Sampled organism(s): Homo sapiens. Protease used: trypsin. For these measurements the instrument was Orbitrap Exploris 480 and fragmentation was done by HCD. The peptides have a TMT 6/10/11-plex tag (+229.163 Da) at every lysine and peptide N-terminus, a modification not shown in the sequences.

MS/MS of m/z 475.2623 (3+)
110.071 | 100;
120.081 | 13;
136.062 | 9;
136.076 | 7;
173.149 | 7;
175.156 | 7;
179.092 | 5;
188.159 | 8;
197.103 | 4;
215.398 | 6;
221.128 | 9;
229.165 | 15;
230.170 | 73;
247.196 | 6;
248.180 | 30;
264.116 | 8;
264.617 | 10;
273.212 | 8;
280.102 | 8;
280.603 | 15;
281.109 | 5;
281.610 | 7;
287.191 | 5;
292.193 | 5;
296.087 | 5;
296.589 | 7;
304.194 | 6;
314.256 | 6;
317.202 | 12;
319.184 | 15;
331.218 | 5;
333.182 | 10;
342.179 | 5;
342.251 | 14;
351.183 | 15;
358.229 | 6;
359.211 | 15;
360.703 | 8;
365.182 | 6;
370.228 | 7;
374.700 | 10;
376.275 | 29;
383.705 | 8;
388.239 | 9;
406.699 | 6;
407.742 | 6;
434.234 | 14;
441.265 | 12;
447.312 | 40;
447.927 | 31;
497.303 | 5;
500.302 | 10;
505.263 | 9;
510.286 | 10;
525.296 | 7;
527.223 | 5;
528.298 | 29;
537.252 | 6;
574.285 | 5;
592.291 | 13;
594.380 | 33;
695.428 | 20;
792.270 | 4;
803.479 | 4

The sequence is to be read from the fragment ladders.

The precursor ion at m/z 475.2623 carries charge 3+, so its neutral mass is 1422.765 Da.

y series (read from the C-terminus; start 19.018, water plus a proton):
y1 376.275: +357.257 = K(+229.16)
y2 447.312: +71.037 = A
y3 594.380: +147.068 = F
y4 695.428: +101.048 = T
What is left from the last y ion to MH+: 728.34 = a gap, not read here

b series (read from the N-terminus; start 1.007, a proton):
b1 287.191: +286.184 = G with the terminal +229.16
b3 505.263: +218.072 = perhaps A + M(+15.99), or M + S (order unknown)
b4 592.291: +87.028 = S

Joining the ladders at b 592.291 and y 695.428: 137.06 = H

From these steps alone: G(218.072 Da)SHTFAK.

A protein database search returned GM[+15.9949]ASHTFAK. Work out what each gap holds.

M[+15.9949]A accounts for the 218.072 gap (calc. 218.073).
The peptide's calculated mass is 1422.770 Da.

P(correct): 0.99
Matched peaks: {"imm(H)": 110.071, "imm(F)": 120.081, "tag ion": 230.170, "b1": 287.191, "b5(2+)": 365.182, "b2-CH4SO": 370.228, "y1": 376.275, "b6-H2O(2+)": 406.699, "y5-H2O(2+)": 407.742, "b3-CH4SO": 441.265, "y2": 447.312, "b3": 505.263, "b4-CH4SO": 528.298, "b4-H2O": 574.285, "b4": 592.291, "y3": 594.380, "y4": 695.428}